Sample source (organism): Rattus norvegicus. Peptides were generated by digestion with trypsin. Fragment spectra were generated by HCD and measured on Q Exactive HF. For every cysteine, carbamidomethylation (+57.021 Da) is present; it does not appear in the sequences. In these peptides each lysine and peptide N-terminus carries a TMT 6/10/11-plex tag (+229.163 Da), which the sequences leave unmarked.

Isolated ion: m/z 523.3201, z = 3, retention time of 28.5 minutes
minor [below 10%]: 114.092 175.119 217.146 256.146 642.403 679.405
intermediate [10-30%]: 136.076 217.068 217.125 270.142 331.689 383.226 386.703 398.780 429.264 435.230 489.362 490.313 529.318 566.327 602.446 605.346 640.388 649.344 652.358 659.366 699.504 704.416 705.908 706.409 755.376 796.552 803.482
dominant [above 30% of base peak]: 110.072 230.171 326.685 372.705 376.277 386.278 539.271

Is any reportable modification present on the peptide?
No, nothing to report.

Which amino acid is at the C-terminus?
K (lysine).

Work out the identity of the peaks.
376.277: y1, 489.362: y2, 602.446: y3, 699.504: y4, 796.552: y5, 398.780: y5(2+), 386.703: b4(2+), 435.230: b5(2+), 755.376: b4-NH3, 230.171: cleaved tag

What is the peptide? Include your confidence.
RPCEPPLIK
Confidence: 0.99

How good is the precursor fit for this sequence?
Compared with the calculated m/z (523.3180), the error amounts to +4.0 ppm.

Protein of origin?
25/26-hydroxycholesterol 7alpha-hydroxylase (Cyp7b1, A6IHA6), residues 40 to 48.

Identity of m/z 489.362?
The peak at m/z 489.362 is y2: the last 2 residues (IK), charge 1+.

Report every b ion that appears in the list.
b4 and b5.